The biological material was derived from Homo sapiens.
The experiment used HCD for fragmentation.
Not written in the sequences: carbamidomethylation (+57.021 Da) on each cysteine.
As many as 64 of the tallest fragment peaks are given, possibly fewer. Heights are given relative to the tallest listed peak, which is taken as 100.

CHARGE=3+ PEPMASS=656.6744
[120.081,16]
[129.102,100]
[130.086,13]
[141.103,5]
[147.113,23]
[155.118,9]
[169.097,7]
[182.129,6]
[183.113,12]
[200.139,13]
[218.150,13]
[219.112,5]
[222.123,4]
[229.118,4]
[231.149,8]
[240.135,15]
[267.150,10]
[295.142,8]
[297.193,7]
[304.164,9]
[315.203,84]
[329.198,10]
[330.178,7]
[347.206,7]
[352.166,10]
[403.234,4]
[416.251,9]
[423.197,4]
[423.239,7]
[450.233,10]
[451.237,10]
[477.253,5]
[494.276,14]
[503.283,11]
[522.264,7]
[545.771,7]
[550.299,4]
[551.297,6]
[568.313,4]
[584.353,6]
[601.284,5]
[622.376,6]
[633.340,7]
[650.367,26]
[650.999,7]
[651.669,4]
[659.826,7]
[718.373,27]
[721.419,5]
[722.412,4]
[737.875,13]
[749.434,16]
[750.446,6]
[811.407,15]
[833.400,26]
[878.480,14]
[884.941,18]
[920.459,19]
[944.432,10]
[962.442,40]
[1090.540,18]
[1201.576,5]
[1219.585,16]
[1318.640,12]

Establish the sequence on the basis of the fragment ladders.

The precursor, m/z 656.6744 with charge state 3+, has neutral mass 1967.001 Da.

y series | from C-terminus | start H2O + H+ (19.018):
y1 147.113: +128.095 = K
y2 218.150: +71.037 = A
y3 315.203: +97.053 = P
y4 416.251: +101.048 = T
y5 503.283: +87.032 = S
y7 718.373: +215.090 = tentatively N + T, or Q + S, order unknown
y8 833.400: +115.027 = D
y9 962.442: +129.042 = E
y10 1090.540: +128.098 = K
y11 1219.585: +129.045 = E
y12 1318.640: +99.055 = V
Delta (MH+ - last y): 649.37 = a gap, left open

b ladder from the N-terminus, baseline proton = 1.007:
b2 200.139: +199.132 = tentatively A + K, order unknown
b3 347.206: +147.067 = F
b4 494.276: +147.070 = F
b5 551.297: +57.021 = G
b6 650.367: +99.070 = V
b7 749.434: +99.067 = V
b8 878.480: +129.046 = E

That gives <gap 199.132>FFGVVEKED<gap 215.090>STPAK; these steps do not settle the rest.

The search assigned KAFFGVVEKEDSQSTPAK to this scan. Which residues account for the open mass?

- KA: calculated 199.132, observed 199.132
- SQ: calculated 215.091, observed 215.090
Whole peptide: calculated 1967.000 Da, measured 1967.001.

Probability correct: 99%
Labelled peaks: 147.113 (y1) | 218.150 (y2) | 315.203 (y3) | 416.251 (y4) | 503.283 (y5) | 718.373 (y7) | 833.400 (y8) | 962.442 (y9) | 1090.540 (y10) | 545.771 (y10^2) | 1219.585 (y11) | 1318.640 (y12) | 659.826 (y12^2) | 737.875 (y14^2) | 811.407 (y15^2) | 884.941 (y16^2) | 920.459 (y17^2) | 200.139 (b2) | 347.206 (b3) | 494.276 (b4) | 551.297 (b5) | 650.367 (b6) | 749.434 (b7) | 878.480 (b8) | 568.313 (b10^2) | 129.102 (y1-H2O) | 130.086 (y1-NH3) | 297.193 (y3-H2O) | 944.432 (y9-H2O) | 1201.576 (y11-H2O) | 601.284 (y11-H2O^2) | 182.129 (b2-H2O) | 183.113 (b2-NH3) | 329.198 (b3-H2O) | 330.178 (b3-NH3) | 477.253 (b4-NH3) | 267.150 (b5-H2O^2) | 633.340 (b6-NH3) | 650.999 (parent-NH3^3) | 141.103 (PA-CO internal) | 169.097 (PA internal) | 219.112 (AF internal) | 229.118 (VE internal) | 295.142 (FF internal) | 304.164 (FGV internal) | 352.166 (FFG internal) | 403.234 (FGVV internal) | 451.237 (FFGV internal) | 120.081 (Imm-F)